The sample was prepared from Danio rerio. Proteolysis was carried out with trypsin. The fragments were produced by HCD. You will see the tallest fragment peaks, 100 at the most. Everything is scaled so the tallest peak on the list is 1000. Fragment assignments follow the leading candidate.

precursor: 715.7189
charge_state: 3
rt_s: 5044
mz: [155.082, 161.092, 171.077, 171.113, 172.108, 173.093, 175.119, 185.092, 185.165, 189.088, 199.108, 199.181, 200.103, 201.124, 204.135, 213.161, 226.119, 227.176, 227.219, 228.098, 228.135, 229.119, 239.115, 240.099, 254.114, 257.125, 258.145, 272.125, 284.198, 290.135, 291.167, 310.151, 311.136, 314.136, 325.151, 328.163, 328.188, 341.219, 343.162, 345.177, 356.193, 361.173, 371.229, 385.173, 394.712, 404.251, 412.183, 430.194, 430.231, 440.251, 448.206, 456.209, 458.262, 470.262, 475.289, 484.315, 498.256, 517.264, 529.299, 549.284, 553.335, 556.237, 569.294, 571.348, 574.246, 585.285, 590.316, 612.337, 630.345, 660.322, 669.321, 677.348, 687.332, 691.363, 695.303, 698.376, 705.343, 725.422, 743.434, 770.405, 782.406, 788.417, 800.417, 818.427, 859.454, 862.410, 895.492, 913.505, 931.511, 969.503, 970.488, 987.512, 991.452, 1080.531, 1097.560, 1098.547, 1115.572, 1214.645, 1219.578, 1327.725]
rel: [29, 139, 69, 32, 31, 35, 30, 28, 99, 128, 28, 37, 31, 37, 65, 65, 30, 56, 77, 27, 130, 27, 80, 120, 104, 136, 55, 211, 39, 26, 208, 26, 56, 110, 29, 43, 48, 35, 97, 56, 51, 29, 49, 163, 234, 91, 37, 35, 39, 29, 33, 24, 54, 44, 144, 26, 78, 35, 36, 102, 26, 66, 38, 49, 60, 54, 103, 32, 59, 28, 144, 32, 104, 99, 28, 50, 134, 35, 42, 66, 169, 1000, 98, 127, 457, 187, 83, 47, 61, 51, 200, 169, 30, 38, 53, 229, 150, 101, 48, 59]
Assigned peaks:
204.135,y2
291.167,y3
404.251,y4
475.289,y5
590.316,y6
691.363,y7
788.417,y8
394.712,y8++
859.454,y9
430.231,y9++
987.512,y10
1115.572,y11
1214.645,y12
1327.725,y13
189.088,b2
290.135,b3
361.173,b4
448.206,b5
705.343,b8
818.427,b9
931.511,b10
458.262,y5-NH3
770.405,y8-H2O
969.503,y10-H2O
970.488,y10-NH3
1097.560,y11-H2O
1098.547,y11-NH3
549.284,y11-H2O++
171.077,b2-H2O
272.125,b3-H2O
343.162,b4-H2O
430.194,b5-H2O
574.246,b7-H2O
687.332,b8-H2O
800.417,b9-H2O
913.505,b10-H2O
161.092,a2
677.348,a8
155.082,internal TA-H2O
171.113,internal GL
172.108,internal QA-CO
173.093,internal TA
185.165,internal LV-CO
199.108,internal PT
199.181,internal LI-CO
200.103,internal QA
201.124,internal LS
213.161,internal LV
227.176,internal LI
228.135,internal VQ
257.125,internal QQ
258.145,internal SGL
284.198,internal GLI
314.136,internal PTD
328.163,internal QQA
341.219,internal LVQ
345.177,internal SSGL
356.193,internal VQQ
371.229,internal SGLI
385.173,internal APTD
498.256,internal PTDAL
585.285,internal PTDALS
Shortlist:
* STTASSGLILVQQAPTDALSGK	confident
Elemental formula: C91H157N25O34
Calculated monoisotopic mass: 2144.1325 Da
Precursor mass error: +1.1 ppm
Matched intensity: 76%
From protein: Uncharacterized protein LOC100136863 precursor (zgc:175136, A0A0R4IMM1)
Protein positions: 372-393
Taxon: Danio rerio
Precursor neutral mass: 2144.135 Da